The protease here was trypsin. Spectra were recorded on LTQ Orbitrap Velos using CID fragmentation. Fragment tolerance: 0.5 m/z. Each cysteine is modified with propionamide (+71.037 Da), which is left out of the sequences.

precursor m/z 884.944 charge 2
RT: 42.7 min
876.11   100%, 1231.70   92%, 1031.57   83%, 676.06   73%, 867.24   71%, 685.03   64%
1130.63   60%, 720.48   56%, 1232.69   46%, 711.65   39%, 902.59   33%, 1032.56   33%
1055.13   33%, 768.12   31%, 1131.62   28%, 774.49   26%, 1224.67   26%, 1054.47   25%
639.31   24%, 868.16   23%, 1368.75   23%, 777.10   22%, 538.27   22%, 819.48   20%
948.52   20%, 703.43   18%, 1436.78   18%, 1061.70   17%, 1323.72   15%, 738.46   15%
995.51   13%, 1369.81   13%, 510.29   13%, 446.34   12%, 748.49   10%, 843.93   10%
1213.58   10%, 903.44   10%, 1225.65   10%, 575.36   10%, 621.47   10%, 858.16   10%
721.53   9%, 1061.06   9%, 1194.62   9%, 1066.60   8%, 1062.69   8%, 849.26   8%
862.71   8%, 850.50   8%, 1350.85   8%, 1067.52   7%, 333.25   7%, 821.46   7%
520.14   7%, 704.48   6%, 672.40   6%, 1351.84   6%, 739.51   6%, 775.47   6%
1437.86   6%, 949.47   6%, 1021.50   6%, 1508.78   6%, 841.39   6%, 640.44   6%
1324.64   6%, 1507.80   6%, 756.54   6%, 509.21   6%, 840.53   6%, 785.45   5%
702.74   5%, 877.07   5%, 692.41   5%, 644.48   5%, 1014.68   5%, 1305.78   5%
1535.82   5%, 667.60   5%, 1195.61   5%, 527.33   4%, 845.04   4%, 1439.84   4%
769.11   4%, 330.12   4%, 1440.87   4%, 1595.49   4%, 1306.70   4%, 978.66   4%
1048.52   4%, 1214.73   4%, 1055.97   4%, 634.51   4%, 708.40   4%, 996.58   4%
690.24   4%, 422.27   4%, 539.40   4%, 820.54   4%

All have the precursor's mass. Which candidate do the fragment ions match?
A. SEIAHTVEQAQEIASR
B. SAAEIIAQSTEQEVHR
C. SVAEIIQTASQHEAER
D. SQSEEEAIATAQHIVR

SEIAHTVEQAQEIASR, labeled A.

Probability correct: 99%
Annotated peaks: precursor-H2O++ = 876.11, y11 = 1231.70, y9 = 1031.57, y12-H2O++ = 676.06, y12++ = 685.03, y10 = 1130.63, y13++ or b7-H2O = 720.48, y11 M+1 = 1232.69, y8 = 902.59, y9 M+1 = 1032.56, y14-H2O++ = 768.12, y10 M+1 = 1131.62, y7 = 774.49, b6 = 639.31, y12 = 1368.75, y14++ = 777.10, b5 = 538.27, y6 = 703.43, b13 = 1436.78, b12 = 1323.72, b7 = 738.46, b9 = 995.51, y12 M+1 = 1369.81, a5 = 510.29, y4 = 446.34, y11-H2O = 1213.58, y8 M+1 = 903.44, y5 = 575.36, b6-H2O = 621.47, b11 = 1194.62, b10 = 1066.60, y3 = 333.25, y6 M+1 = 704.48, b7 M+1 = 739.51, y7 M+1 = 775.47, b13 M+1 = 1437.86, b14 M+1 = 1508.78, b6 M+1 = 640.44, b12 M+1 = 1324.64, b14 = 1507.80, y7-H2O = 756.54, b12-H2O = 1305.78, y14-NH3 = 1535.82, b11 M+1 = 1195.61, y13 = 1439.84, b3 = 330.12, y13 M+1 = 1440.87, b10-H2O = 1048.52, b9 M+1 = 996.58, b5 M+1 = 539.40